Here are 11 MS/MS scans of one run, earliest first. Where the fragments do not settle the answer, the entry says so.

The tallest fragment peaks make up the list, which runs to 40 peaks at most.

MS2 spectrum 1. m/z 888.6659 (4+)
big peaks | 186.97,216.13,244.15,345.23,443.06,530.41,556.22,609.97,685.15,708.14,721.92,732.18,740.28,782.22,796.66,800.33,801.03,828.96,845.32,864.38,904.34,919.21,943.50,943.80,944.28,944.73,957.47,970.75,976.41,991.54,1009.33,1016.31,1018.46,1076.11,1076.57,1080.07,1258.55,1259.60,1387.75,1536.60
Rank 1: ASGKVDPTYGLESSC(cam)IAGTGPDEPEKLEGAEEEK selected as M+1
Estimated probability: 90%
Lower-ranked matches: none
Chemical formula: C149H236N38O60S | Calculated monoisotopic mass: 3549.6305 Da
Annotated peaks: y8+ 904.34; y11+ 1258.55; y12+ 1387.75; y14++ 800.33; y15++ 828.96; y18++ 943.80; y20++ 1080.07; b3+ 216.13; b5+ 443.06; b12++ 609.97; b10+ or b20++ 976.41; y11+ iso1 1259.60

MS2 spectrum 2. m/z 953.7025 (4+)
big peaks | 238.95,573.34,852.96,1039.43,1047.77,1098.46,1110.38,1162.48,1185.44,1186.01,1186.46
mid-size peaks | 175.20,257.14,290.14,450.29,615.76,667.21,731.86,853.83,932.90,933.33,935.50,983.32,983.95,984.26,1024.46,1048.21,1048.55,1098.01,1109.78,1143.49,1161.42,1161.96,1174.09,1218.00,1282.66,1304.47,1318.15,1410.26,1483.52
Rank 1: QQPLGWSNHQAELEVQTC(cam)PEPQRGAGLPEPGEDR selected as M+1
Estimated probability: 90%
Lower-ranked matches: none
Chemical formula: C161H248N50O56S | Calculated monoisotopic mass: 3809.7816 Da
Annotated peaks: y1+ 175.20; y2+ 290.14; y4++ 238.95; y5+ 573.34; y16++ 852.96; y17++ 933.33; y18++ 983.32; y19++ 1047.77; y20+++ 731.86; y21++ 1161.42; y22++ 1218.00; y23++ 1282.66; y24++ 1318.15; y32+++ 1186.01; b2+ 257.14; b4-NH3+ 450.29

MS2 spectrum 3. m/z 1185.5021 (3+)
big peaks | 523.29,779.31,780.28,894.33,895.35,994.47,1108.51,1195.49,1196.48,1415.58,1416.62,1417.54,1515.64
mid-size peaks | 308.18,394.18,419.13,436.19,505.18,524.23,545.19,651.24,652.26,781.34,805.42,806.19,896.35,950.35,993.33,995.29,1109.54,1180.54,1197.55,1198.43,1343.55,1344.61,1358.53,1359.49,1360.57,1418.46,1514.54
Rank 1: KATEDFLGSSSGYSSEDDYVGYSDVDQQSSSSR selected as M+1
Estimated probability: 75%
Lower-ranked matches: KATEDFLGSSSGYSSEDDYVGYSDVDQQ(deam)SSSSR, 5%; KATEDFLGSSSGYSSEDDYVGYSDVDQ(deam)QSSSSR, 5%
Annotated peaks, taking the likeliest candidate: y4+ 436.19; y5+ 523.29; y6+ 651.24; y7+ 779.31; y8+ 894.33; y9+ 993.33; y10+ 1108.51; y11+ 1195.49; y12+ 1358.53; y13+ 1415.58; y14+ 1514.54; b5+ 545.19; b7+ 805.42; b12+ 1180.54; b13+ 1343.55; y4-NH3+ 419.13; y5-H2O+ 505.18; y7+ iso1 780.28; y8+ iso1 895.35; y10+ iso1 1109.54

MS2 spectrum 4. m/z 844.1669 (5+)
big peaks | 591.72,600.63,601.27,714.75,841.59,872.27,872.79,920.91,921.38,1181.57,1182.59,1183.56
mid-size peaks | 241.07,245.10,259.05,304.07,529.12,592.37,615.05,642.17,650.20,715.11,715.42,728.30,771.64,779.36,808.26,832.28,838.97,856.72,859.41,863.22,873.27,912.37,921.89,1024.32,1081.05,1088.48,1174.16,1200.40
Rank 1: HTEDREEGMDVEEGEMGDEEAPTTC(cam)SIPIDYNLYRK selected as M+1
Estimated probability: 70%
Lower-ranked matches: HTEDREEGMDVEEGEMGDEEAPTTC(cam)SIPIDYN(deam)LYRK, 20%
Annotated peaks, taking the likeliest candidate: y9+ 1181.57; y12++ 771.64; y15++ 921.38; b10+ 1200.40; b10++ 600.63; b11++ 650.20; b12++ 714.75; b13++ 779.36; b14++ 808.26; b18++ 1024.32; y9++ or b10-H2O++ 591.72; b15++ or y14++ 872.27; b19++ or y28+++ 1088.48

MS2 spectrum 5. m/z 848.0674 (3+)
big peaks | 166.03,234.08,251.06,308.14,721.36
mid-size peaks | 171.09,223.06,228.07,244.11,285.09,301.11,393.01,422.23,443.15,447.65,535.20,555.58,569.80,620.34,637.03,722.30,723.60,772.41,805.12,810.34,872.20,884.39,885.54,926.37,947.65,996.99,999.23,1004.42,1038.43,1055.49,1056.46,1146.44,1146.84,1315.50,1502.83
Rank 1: LHGLNINYNCEICGNYTYRGPK
Estimated probability: 99%
Lower-ranked matches: none
Chemical formula: C111H168N32O33S2 | Calculated monoisotopic mass: 2541.1893 Da
Annotated peaks: y2+ 244.11; y3+ 301.11; y5+ 620.34; y6+ 721.36; y7+ 884.39; y9+ 1055.49; y17++ 1004.42; y20++ 1146.84; y21+++ 810.34; b2+ 251.06; b3+ 308.14; b5+ 535.20; y9-NH3+ 1038.43; b2-NH3+ 234.08; a2+ 223.06; y6+ iso1 722.30; y9+ iso1 1056.46

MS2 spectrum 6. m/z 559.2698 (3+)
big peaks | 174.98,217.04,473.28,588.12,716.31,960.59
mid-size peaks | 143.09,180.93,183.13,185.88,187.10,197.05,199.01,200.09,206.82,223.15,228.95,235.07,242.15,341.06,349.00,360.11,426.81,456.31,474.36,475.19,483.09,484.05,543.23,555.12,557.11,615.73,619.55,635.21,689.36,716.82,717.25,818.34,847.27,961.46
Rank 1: DEDDLQLMKDLGQR
Estimated probability: 99%
Lower-ranked matches: none
Chemical formula: C68H114N20O27S | Calculated monoisotopic mass: 1674.7883 Da | Specificity: one end was not made by the enzyme
Annotated peaks: y1+ 174.98; y4+ 473.28; y7+ 847.27; y8+ 960.59; y12++ 716.82; b4+ 475.19; y4-NH3+ 456.31; a2+ 217.04; y3+ or b3+ 360.11; b5+ or y5+ 588.12; y6+ or b6+ 716.31; y4+ iso1 474.36; y8+ iso1 961.46

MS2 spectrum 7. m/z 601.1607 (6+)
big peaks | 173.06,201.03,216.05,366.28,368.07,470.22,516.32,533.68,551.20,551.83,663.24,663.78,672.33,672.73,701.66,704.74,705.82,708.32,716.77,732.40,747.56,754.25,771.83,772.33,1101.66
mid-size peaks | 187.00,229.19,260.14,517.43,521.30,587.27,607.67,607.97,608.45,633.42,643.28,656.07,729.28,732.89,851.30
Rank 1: VTIKIDENDVSKPLQIFHDPPLPASDSKLVER selected as M+1
Estimated probability: 90%
Lower-ranked matches: none
Chemical formula: C161H262N42O51 | Calculated monoisotopic mass: 3599.9199 Da
Annotated peaks: y4+ 516.32; y6++ 366.28; y10+ 1101.66; b2+ 201.03; a2+ 173.06; b11++ or y11++ 607.67

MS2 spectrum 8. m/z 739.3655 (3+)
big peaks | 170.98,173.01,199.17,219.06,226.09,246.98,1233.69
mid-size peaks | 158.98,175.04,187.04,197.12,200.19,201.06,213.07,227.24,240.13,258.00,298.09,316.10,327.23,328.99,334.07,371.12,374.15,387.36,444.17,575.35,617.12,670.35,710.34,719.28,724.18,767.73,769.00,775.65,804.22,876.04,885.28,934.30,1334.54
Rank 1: DMSLYASLTSEKVQSLEGEK selected as M+1
Estimated probability: 90%
Lower-ranked matches: none
Chemical formula: C94H155N23O36S | Calculated monoisotopic mass: 2214.0726 Da
Annotated peaks: y5+ 575.35; y11+ 1233.69; y11++ 617.12; y12+ 1334.54; y13++ 724.18; y14++ 767.73; y16++ 885.28; b2+ 246.98; b3+ 334.07; y4-H2O+ 444.17; y16-H2O++ 876.04; a2+ 219.06; b3-H2O+ or y3-NH3+ 316.10

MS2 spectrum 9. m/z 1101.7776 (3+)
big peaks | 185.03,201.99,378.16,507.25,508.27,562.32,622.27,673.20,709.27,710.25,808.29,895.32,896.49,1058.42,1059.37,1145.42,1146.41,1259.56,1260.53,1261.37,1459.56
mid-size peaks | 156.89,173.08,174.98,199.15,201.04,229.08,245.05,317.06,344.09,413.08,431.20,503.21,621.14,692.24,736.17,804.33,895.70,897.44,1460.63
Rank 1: SSSEDDDLDVESDFDDASIN(deam)SYSVSDGSTSR selected as M+1
Estimated probability: 65%
Lower-ranked matches: SSSEDDDLDVESDFDDASINSYSVSDGSTSR selected as M+2, 25%
Annotated peaks, taking the likeliest candidate: y5+ 507.25; y6+ 622.27; y7+ 709.27; y8+ 808.29; y9+ 895.32; y10+ 1058.42; y11+ 1145.42; y12+ 1260.53; y14+ 1460.63; b6+ 621.14; b7+ 736.17; y7-NH3+ 692.24; b2+ or y1+ 174.98; y2-NH3+ or b3-NH3+ 245.05; y12+ iso1 1261.37

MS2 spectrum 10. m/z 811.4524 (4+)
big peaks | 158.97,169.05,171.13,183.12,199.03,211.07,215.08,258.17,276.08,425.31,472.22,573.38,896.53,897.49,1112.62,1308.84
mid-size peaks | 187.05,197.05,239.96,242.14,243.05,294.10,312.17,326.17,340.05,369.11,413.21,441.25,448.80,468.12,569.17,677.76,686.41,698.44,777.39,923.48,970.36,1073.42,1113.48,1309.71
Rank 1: TPLEQEIFNLLHKNKQPVTDPLLTPVEK selected as M+1
Estimated probability: 90%
Lower-ranked matches: none
Chemical formula: C148H241N37O44 | Calculated monoisotopic mass: 3240.7758 Da
Annotated peaks: y2+ 276.08; y4+ 472.22; y5+ 573.38; y6+ 686.41; y8+ 896.53; y8++ 448.80; y10+ 1112.62; y12+ 1308.84; b2+ 199.03; b3+ 312.17; b4+ 441.25; b5+ 569.17; b6+ 698.44; b17+++ 677.76; b3-H2O+ 294.10; a2+ 171.13; a4+ 413.21; y8+ iso1 897.49; y10+ iso1 1113.48; y12+ iso1 1309.71

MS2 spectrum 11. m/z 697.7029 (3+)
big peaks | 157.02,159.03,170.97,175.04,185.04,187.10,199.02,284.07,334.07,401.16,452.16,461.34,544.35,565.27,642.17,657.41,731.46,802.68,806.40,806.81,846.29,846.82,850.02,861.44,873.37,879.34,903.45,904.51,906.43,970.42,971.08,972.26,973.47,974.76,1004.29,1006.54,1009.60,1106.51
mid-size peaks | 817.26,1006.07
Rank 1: IKGFIWDLITPTEDGQTR selected as M+1
Estimated probability: 90%
Lower-ranked matches: none
Chemical formula: C95H148N24O29 | Calculated monoisotopic mass: 2089.0844 Da
Annotated peaks: y1+ 175.04; y4+ 461.34; y7+ 806.40; y8+ 903.45; y9+ 1004.29; b8+ 973.47; y1-H2O+ 157.02; immonium W 159.03; y8+ iso1 904.51

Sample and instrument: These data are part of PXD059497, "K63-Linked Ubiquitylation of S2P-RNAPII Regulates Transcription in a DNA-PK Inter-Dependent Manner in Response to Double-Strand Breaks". Sample origin: Homo sapiens. Enzyme: trypsin. For these measurements the instrument was Orbitrap Fusion Lumos and fragmentation was done by HCD. Fragment tolerance: 0.5 m/z.